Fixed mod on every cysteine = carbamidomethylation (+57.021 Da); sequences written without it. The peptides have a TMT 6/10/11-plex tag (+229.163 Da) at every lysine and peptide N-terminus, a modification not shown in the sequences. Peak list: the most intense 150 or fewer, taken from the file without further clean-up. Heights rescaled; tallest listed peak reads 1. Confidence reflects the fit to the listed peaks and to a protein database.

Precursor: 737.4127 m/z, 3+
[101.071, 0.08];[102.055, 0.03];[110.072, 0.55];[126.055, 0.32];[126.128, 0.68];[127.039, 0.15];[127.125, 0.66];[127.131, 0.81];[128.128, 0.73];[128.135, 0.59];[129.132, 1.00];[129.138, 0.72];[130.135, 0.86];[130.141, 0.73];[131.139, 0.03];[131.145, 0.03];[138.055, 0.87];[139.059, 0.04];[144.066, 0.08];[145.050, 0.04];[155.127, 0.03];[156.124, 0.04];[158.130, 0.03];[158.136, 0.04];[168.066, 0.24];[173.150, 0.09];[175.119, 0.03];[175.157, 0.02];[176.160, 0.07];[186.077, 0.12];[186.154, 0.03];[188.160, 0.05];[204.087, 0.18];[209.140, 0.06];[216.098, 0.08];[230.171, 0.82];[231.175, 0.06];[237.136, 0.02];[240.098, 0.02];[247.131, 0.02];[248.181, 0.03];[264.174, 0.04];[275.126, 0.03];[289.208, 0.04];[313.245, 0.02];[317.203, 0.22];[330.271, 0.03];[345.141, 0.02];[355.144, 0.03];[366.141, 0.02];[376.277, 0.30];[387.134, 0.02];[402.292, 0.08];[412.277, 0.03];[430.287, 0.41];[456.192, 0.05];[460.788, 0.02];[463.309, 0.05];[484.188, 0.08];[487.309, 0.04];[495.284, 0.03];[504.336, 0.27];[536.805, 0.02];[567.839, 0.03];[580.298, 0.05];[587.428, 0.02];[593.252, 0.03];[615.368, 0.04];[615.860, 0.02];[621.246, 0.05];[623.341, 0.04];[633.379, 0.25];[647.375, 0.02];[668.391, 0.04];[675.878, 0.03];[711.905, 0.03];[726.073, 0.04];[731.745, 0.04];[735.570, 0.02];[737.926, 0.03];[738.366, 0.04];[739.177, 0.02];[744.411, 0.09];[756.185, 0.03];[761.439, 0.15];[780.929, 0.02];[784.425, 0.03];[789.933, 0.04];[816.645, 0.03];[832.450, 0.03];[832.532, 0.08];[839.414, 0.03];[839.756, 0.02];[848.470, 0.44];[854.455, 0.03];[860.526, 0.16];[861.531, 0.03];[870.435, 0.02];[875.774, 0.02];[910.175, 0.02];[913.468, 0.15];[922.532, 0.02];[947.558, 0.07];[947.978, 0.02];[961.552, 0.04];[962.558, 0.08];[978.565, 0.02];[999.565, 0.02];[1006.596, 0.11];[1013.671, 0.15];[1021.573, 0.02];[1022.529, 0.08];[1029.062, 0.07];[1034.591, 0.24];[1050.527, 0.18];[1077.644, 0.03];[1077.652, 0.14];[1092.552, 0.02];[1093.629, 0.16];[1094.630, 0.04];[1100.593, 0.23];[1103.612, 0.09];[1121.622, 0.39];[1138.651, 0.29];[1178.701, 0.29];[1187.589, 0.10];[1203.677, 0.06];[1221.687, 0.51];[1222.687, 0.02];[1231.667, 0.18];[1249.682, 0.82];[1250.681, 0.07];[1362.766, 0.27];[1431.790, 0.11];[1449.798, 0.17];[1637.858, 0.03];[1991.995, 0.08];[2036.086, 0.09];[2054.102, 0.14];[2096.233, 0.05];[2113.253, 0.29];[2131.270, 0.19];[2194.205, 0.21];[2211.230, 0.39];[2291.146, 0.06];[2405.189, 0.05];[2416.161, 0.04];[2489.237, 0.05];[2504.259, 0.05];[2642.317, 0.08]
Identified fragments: 376.277 y1 +K, 504.336 y2 +Q, 633.379 y3 +E, 761.439 y4 +Q, 848.470 y5 +S, 961.552 y6 +L, 587.428 b1 +K, 860.526 b4 +SGE, 947.558 b5 +S, 1034.591 b6 +S, 1121.622 b7 +S, 1249.682 b8 +Q, 1362.766 b9 +L, 1449.798 b10 +S, 487.309 y2-NH3, 615.368 y3-H2O, 744.411 y4-NH3, 623.341 y9-H2O++, 1103.612 b7-H2O, 1231.667 b8-H2O, 1431.790 b10-H2O, 832.532 a4, 1006.596 a6, 1093.629 a7, 1221.687 a8, 731.745 precursor-NH3+++, 345.141 int. SQE, 101.071 immonium Q, 102.055 immonium E, 230.171 whole tag, 126.128 reporter ion, 127.125 reporter ion, 127.131 reporter ion, 128.128 reporter ion, 128.135 reporter ion, 129.132 reporter ion, 129.138 reporter ion, 130.135 reporter ion, 130.141 reporter ion, 131.139 reporter ion, 131.145 reporter ion, 231.175 whole tag 13C, 861.531 b4 13C, 1094.630 a7 13C, 1222.687 a8 13C, 1250.681 b8 13C
Likeliest peptide: KSGESSSQLSQEQK
P(correct): 0.95
PTMs: only the fixed ones; Calculated monoisotopic mass: 2209.2159 Da; Mass error: +0.2 ppm; Matched intensity: 59%; Cleavages seen: 11 of 13; From protein: Protein phosphatase 1 regulatory subunit 21 (PPP1R21, Q6ZMI0); Order taken from the database: S2-E4

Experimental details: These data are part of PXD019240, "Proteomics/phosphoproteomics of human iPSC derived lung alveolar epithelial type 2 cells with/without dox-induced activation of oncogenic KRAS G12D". Organism of origin: Homo sapiens. Sample details: strain: iPSC line with NKX2-1 GFP and SFTPC tdTomato reporters; material: iPSC-derived alveolar epithelial type 2 cells; genotype: doxycycline-inducible KRAS G12D in AAVS1; extract: whole proteome; tmt mix: doxycycline vs vehicle. The protein sample was treated with trypsin for digestion. The instrument was Q Exactive HF-X. Fragments with a clear isotope pattern were recalculated as singly charged ions.